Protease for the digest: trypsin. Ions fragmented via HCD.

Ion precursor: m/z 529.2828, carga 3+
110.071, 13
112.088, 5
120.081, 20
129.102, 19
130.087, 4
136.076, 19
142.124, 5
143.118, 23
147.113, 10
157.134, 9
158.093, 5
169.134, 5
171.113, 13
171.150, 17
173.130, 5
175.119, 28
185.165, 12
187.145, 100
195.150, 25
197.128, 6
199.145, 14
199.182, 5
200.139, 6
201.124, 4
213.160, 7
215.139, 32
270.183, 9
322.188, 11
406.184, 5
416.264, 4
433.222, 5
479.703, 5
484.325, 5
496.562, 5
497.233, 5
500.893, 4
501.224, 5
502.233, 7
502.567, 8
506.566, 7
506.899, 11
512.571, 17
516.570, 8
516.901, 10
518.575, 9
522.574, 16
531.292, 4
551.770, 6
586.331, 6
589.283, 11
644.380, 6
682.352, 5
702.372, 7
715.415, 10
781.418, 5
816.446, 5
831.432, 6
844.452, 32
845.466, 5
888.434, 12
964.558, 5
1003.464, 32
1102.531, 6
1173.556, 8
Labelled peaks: {"y1": 175.119, "y4": 589.283, "y5": 702.372, "y7": 888.434, "y8": 1003.464, "y8²⁺": 502.233, "y9": 1102.531, "y9²⁺": 551.770, "y10": 1173.556, "b2": 215.139, "y1-NH3": 158.093, "b2-H2O": 197.128, "a2": 187.145, "internal VVA": 270.183, "imm H": 110.071, "imm R-NH3": 112.088, "imm Y": 136.076}
Suggested sequence: TIVVAVN(deam)GEIYNHR - secure, 99%
Precursor mass error: +0.4 ppm
Share of listed intensity explained: 41%
Measured neutral mass: 1584.827 Da